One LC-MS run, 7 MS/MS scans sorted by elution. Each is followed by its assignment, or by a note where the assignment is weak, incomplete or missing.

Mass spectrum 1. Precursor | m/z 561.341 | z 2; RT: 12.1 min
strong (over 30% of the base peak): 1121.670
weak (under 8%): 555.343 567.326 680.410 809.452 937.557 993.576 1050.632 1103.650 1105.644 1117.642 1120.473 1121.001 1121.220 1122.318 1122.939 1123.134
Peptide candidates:
1) ALKELYRTK (prob. 0.75)
2) AIKEIHLQIG (prob. 0.15)
Assignments for the leading candidate:
y(4): 567.326
y(5): 680.410
y(6): 809.452
y(8): 1050.632
prec: 1121.670

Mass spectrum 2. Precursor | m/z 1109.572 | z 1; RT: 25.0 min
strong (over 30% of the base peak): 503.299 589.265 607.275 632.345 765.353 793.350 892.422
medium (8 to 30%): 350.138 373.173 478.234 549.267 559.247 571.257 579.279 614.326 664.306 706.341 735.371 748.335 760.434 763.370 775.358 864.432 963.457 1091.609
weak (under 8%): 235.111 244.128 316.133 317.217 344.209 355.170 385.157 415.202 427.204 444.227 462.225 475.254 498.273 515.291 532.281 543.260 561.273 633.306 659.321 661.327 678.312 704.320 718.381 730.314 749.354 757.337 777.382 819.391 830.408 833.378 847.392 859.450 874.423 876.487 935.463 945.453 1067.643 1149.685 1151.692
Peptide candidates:
1) SFDKEWVAK (prob. 0.99)
Calculated monoisotopic mass: 1108.5553 Da
Cleavages seen: 7 of 8
Taxon: Homo sapiens
Assignments:
y(3): 317.217
y(4): 503.299
y(5): 632.345
y(6): 760.434
b(2): 235.111
b(3): 350.138
b(4): 478.234
b(5): 607.275
b(6): 793.350
b(7): 892.422
b(8): 963.457
y(5)-H2O: 614.326
b(5)-H2O: 589.265
b(6)-H2O: 775.358
b(7)-H2O: 874.423
b(8)-H2O: 945.453
a(5): 579.279
a(6): 765.353
a(7): 864.432
a(8): 935.463
internal-DK: 244.128
internal-EW: 316.133
internal-DKE: 373.173
internal-EWV: 415.202
internal-KEW: 444.227
internal-DKEW: 559.247

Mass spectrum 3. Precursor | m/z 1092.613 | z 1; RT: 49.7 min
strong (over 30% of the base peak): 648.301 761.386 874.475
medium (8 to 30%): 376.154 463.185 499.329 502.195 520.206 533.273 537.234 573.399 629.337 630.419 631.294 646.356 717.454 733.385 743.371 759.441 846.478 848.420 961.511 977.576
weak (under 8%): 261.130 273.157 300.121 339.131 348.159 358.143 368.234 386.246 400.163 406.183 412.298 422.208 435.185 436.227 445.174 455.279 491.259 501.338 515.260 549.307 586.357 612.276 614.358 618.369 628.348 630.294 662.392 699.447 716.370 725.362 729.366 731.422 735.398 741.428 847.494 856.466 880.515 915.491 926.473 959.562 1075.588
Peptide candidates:
1) DPYSGKLISL (prob. 0.99)
Calculated monoisotopic mass: 1091.5863 Da
Cleavages seen: 9 of 9
Taxon: Homo sapiens
Assignments:
y(5): 573.399
y(6): 630.419
y(7): 717.454
y(8): 880.515
y(9): 977.576
b(3): 376.154
b(4): 463.185
b(5): 520.206
b(6): 648.301
b(7): 761.386
b(8): 874.475
b(9): 961.511
y(7)-H2O: 699.447
y(9)-H2O: 959.562
b(5)-H2O: 502.195
b(6)-H2O: 630.294
b(7)-H2O: 743.371
b(8)-H2O: 856.466
a(3): 348.159
a(4): 435.185
a(7): 733.385
a(8): 846.478
internal-SGK: 273.157
internal-SGKL: 386.246
internal-GKLI: 412.298
internal-YSGK: 436.227
internal-PYSGK: 533.273
internal-PYSGKL: 646.356
a(8) iso1: 847.494

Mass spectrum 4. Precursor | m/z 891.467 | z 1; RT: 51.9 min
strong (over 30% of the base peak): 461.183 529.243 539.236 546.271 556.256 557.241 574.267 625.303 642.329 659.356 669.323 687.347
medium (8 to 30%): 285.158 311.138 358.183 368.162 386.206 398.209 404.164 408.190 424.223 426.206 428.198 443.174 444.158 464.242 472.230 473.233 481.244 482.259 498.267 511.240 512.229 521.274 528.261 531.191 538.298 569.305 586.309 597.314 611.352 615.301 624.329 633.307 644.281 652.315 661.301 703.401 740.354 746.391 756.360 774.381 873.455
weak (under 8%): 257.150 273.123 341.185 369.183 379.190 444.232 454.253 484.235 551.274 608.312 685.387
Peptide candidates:
1) GMTNGILSV (prob. 0.99)
Calculated monoisotopic mass: 890.4532 Da
Cleavages seen: 6 of 8
Taxon: Homo sapiens
Assignments:
y(7): 703.401
b(4): 404.164
b(5): 461.183
b(6): 574.267
b(7): 687.347
b(8): 774.381
y(7)-H2O: 685.387
b(5)-H2O: 443.174
b(5)-NH3: 444.158
b(6)-H2O: 556.256
b(6)-NH3: 557.241
a(6): 546.271
a(7): 659.356
a(8): 746.391
prec-H2O: 873.455
internal-TNG: 273.123
internal-NGI: 285.158
internal-TNGI: 386.206

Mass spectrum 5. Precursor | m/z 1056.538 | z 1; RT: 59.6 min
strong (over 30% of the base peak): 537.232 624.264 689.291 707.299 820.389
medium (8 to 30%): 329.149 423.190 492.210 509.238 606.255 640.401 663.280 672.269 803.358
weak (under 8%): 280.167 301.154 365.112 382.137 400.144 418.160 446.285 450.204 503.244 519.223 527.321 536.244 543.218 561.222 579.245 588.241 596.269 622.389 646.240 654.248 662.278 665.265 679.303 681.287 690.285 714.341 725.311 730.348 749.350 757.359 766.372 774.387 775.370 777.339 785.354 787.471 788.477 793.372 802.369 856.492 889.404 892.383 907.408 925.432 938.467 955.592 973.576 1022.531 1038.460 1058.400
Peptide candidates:
1) [Gln->pyro-Glu]-QPVDNSTISL (prob. 0.99)
Calculated monoisotopic mass: 1055.5135 Da
Cleavages seen: 5 of 9
Taxon: Homo sapiens
Assignments:
b(4): 423.190
b(5): 537.232
b(6): 624.264
b(7): 725.311
b(9): 925.432
b(5)-H2O: 519.223
b(6)-H2O: 606.255
b(7)-H2O: 707.299
b(8)-H2O: 820.389
b(9)-H2O: 907.408
a(3): 280.167
a(5): 509.238
a(6): 596.269
internal-VDN: 329.149
internal-DNST: 418.160

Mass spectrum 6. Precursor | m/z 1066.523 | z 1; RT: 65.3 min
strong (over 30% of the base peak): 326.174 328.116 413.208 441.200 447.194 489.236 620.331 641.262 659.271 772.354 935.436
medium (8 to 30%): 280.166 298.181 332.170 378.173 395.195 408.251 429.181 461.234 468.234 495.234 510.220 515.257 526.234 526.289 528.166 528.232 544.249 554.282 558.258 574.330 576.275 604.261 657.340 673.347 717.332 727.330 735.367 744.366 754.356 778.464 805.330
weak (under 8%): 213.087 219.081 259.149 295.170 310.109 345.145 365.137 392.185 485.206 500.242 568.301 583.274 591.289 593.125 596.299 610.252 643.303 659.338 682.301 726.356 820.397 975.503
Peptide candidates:
1) SMIDPDIYL (prob. 0.99)
Calculated monoisotopic mass: 1065.5052 Da
Cleavages seen: 7 of 8
Taxon: Homo sapiens
Assignments:
y(2): 295.170
y(3): 408.251
y(5): 620.331
y(6): 735.367
b(2): 219.081
b(3): 332.170
b(4): 447.194
b(5): 544.249
b(6): 659.271
b(7): 772.354
b(8): 935.436
y(6)-H2O: 717.332
b(4)-H2O: 429.181
b(5)-H2O: 526.234
b(6)-H2O: 641.262
b(7)-H2O: 754.356
a(7): 744.366
internal-DP: 213.087
internal-IDP: 326.174
internal-DPD: 328.116
internal-DIY: 392.185
internal-IDPD: 441.200
internal-PDIY: 489.236

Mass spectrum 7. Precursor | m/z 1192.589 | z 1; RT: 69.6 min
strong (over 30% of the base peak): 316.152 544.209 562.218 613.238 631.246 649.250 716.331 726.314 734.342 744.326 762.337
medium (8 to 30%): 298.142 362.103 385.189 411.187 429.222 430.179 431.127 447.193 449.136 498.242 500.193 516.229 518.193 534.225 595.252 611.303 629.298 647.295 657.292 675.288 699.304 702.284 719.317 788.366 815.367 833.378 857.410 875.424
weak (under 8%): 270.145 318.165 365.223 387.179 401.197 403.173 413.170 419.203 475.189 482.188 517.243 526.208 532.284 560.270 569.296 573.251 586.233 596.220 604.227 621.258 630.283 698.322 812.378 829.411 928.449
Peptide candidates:
1) SLDMDSIIAEV (prob. 0.99)
Calculated monoisotopic mass: 1191.5693 Da
Cleavages seen: 6 of 10
Taxon: Homo sapiens
Assignments:
y(3): 318.165
b(3): 316.152
b(4): 447.193
b(5): 562.218
b(6): 649.250
b(7): 762.337
b(8): 875.424
b(5)-H2O: 544.209
b(6)-H2O: 631.246
b(7)-H2O: 744.326
b(8)-H2O: 857.410
b(9)-H2O: 928.449
a(4): 419.203
a(5): 534.225
a(6): 621.258
a(7): 734.342
internal-DMD: 362.103
internal-DMDS: 449.136
internal-LDMD: 475.189

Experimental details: Biological source: Homo sapiens. Recorded for this sample: material: pancreatic islets; clinical group: non-diabetic donor; treatment: none (untreated); extract: HLA class I-bound peptides (W6/32 immunoprecipitation). Was there a digestion step? No, the peptides were measured without protease treatment. Mass spectrometer: timsTOF SCP.